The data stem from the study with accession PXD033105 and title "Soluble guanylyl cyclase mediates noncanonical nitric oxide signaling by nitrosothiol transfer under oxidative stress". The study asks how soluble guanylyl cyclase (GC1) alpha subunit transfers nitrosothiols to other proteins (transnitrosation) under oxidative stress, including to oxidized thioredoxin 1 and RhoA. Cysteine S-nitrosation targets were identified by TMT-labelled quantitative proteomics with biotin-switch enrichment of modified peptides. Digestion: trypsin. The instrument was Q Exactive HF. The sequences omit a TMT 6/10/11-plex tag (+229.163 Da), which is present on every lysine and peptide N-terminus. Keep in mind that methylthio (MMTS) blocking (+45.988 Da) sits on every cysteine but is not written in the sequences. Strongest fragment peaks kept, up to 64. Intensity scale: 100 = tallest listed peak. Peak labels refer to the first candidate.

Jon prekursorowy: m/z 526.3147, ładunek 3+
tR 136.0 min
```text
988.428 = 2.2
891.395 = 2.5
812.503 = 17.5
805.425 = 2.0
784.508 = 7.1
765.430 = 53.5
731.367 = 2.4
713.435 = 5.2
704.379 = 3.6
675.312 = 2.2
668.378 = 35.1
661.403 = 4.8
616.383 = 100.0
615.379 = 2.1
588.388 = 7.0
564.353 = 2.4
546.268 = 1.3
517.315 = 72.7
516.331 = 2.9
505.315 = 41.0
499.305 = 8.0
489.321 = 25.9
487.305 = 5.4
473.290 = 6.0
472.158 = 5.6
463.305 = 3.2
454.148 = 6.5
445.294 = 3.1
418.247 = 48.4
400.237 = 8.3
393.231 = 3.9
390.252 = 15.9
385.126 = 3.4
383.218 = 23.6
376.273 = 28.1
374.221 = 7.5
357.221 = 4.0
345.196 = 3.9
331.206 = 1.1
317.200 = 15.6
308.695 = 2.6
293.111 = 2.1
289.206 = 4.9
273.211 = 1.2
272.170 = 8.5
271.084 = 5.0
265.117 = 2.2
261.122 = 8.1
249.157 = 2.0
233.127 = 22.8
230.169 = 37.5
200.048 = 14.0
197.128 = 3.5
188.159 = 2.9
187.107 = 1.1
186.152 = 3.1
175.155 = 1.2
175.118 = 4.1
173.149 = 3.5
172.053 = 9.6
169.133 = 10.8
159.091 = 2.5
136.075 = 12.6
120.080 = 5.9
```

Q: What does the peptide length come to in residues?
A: Its length is 10 residues.

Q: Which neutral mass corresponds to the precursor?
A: First m/z − 1.00728, then × 3: 1575.922 Da.

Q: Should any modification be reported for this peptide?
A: No.

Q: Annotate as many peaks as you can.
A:
616.383,b4
517.315,b3
765.430,y4
418.247,b2
505.315,y2
230.169,whole tag
668.378,y3
376.273,y1
489.321,a3
383.218,y4^2+
233.127,PY-CO internal
812.503,b6
390.252,a2
317.200,b1
136.075,imm Y
169.133,VP-CO internal
400.237,b2-H2O
261.122,PY internal
499.305,b3-H2O
784.508,a6
588.388,a4
487.305,y2-H2O
713.435,b5
289.206,a1
197.128,VP internal
265.117,YE-CO internal
293.111,YE internal

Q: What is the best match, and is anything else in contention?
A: STVVPVPYEK (99%)